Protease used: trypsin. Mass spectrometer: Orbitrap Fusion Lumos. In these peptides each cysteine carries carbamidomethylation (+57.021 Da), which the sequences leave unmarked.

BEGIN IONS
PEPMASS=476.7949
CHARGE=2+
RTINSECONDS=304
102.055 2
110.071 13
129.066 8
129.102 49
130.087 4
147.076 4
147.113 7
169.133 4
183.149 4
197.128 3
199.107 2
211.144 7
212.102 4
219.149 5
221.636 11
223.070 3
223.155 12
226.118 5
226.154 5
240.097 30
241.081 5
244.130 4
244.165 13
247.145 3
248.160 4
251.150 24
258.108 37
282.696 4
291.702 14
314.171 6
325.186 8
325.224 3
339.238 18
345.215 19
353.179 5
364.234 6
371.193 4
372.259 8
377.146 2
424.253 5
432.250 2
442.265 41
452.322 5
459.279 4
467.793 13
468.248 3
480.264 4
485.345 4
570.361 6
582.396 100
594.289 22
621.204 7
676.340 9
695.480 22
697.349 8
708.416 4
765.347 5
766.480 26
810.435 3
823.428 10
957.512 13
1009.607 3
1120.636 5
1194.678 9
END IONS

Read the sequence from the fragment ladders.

For the precursor at m/z 476.7949 in charge state 2+, the neutral mass is 951.575 Da.

y series | from C-terminus | start H2O + H+ (19.018):
y1 147.113: +128.095 = K
y2 244.165: +97.052 = P
y3 372.259: +128.094 = K
y4 485.345: +113.086 = L/I
y5 582.396: +97.051 = P
y6 695.480: +113.084 = L/I
Step from the final y ion to the whole peptide (MH+): 257.10 = a gap (could be A + W, or C(+57.02) + P, or E + Q, in either order)

b-ion ladder, read starting at the N-terminus, from a single proton (1.007):
b2 258.108: +257.101 = a gap (could be A + W, or C(+57.02) + P, or E + Q, in either order)
b3 371.193: +113.085 = L/I
b4 468.248: +97.055 = P

From these steps alone: [257.101]LPLKPK. L is written for L/I.

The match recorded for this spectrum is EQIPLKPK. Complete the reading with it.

EQ weighs 257.101, for the gap of 257.101.
The peptide's calculated mass is 951.575 Da.

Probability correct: 0.99
Fragment ions: 582.40 y5; 129.10 y1-18; 258.11 b2; 240.10 b2-18; 695.48 y6; 339.24 internal PLK; 291.70 y5^2; 244.17 y2; 467.79 precursor-18^2; 372.26 y3; 147.11 y1; 353.18 b3-18; 226.15 y2-18; 241.08 b2-17; 452.32 internal IPLK; 130.09 y1-17; 485.35 y4; 371.19 b3; 468.25 b4; 102.06 a1